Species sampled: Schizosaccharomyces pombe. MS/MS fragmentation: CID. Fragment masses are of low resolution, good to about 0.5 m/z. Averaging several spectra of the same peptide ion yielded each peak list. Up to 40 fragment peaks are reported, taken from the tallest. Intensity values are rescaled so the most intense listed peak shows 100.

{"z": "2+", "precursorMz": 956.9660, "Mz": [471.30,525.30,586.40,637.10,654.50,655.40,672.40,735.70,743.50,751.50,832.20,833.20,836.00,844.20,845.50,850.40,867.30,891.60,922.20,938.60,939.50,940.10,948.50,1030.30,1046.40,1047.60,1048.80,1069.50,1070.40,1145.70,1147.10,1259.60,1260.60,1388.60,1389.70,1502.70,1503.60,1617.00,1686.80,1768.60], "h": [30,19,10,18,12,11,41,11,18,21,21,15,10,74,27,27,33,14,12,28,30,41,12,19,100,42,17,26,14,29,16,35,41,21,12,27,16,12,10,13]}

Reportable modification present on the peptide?
Negative.

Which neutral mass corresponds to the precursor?
Using (m/z − 1.00728) × 2, the mass is 1911.917 Da.

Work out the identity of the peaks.
  471.30 y5
  672.40 y7
  743.50 y8
  1046.40 y11
  1145.70 y12
  1259.60 y13
  1388.60 y14
  1502.70 y15
  1686.80 y17
  844.20 y17^2
  525.30 b5
  867.30 b8
  1069.50 b10
  850.40 b8-NH3
  654.50 b6 or y7-H2O
  1047.60 y11 iso1
  1070.40 b10 iso1
  1389.70 y14 iso1
  1503.60 y15 iso1

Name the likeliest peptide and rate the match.
#1 PEALNENVSDTASNGPVAK | 99%